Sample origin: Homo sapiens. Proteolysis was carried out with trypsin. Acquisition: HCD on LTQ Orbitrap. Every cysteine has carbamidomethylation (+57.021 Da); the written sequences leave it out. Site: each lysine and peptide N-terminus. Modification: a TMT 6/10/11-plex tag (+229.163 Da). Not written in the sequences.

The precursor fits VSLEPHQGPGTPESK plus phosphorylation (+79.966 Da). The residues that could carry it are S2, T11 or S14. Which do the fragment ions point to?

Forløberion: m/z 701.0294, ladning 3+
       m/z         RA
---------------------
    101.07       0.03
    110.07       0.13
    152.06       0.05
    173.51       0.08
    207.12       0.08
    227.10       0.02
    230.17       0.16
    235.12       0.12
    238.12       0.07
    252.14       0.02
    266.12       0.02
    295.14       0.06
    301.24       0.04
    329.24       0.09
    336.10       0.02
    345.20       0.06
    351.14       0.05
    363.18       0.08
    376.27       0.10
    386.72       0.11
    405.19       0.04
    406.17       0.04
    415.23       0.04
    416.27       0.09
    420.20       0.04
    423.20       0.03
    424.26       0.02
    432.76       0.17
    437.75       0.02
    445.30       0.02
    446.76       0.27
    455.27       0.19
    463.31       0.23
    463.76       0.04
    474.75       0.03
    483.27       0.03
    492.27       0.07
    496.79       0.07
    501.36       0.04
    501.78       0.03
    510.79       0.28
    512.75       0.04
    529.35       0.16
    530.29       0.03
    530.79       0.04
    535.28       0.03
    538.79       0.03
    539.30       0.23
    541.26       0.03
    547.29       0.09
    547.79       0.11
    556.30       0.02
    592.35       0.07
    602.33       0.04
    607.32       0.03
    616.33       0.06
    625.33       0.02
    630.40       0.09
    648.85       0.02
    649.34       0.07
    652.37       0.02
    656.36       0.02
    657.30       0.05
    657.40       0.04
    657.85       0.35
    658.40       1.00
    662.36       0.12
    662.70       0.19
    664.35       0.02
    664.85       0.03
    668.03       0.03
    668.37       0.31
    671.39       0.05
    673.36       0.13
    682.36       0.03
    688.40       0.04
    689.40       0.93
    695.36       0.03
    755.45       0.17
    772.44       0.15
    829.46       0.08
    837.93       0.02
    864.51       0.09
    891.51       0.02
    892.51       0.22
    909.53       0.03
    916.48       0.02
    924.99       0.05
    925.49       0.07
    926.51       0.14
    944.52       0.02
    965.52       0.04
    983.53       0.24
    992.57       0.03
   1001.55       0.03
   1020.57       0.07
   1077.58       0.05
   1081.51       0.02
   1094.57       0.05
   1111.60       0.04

The peptide is VSLEPHQGPGT(+79.97)PESK, with the modification on T11. Checked against y2 at 463.31, y3 at 592.35 and y4 at 689.40: T11 fits, no fit for S14. The site that agrees with b6++ at 446.76, b7++ at 510.79 and b4 at 658.40 is T11 and not S2.

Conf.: confident, 99%
What each peak is: 101.07 = Q immonium; 110.07 = H immonium; 207.12 = internal-PH-CO; 227.10 = internal-EP; 230.17 = cleaved tag; 235.12 = internal-PH; 266.12 = internal-HQ; 301.24 = a1; 329.24 = b1; 336.10 = internal-PGT(+79.97); 345.20 = y4++; 363.18 = internal-PHQ; 376.27 = y1; 386.72 = y5-H3PO4++; 415.23 = y6-H3PO4++; 416.27 = b2; 420.20 = internal-PHQG; 437.75 = b6-H2O++; 445.30 = y2-H2O; 446.76 = b6++; 463.31 = y2; 463.76 = y7-H3PO4++; 492.27 = y8-H3PO4++; 501.36 = a3; 501.78 = b7-H2O++; 510.79 = b7++; 512.75 = y7++; 529.35 = b3; 530.29 = b8-H2O++; 530.79 = b8-NH3++; 539.30 = b8++; 541.26 = y8++; 556.30 = y9-H3PO4++; 592.35 = y3; 607.32 = b10-H2O++; 616.33 = b10++; 630.40 = a4; 657.85 = b11-H3PO4++; 658.40 = b4; 668.37 = p-H3PO4+++; 671.39 = y4-H2O; 673.36 = y11-H3PO4++; 689.40 = y4; 695.36 = p-NH3+++; 755.45 = b5; 772.44 = y5-H3PO4; 829.46 = y6-H3PO4; 837.93 = y14-H3PO4++; 864.51 = a6; 892.51 = b6; 926.51 = y7-H3PO4; 983.53 = y8-H3PO4; 992.57 = a7; 1020.57 = b7; 1077.58 = b8; 1081.51 = y8; 1111.60 = y9-H3PO4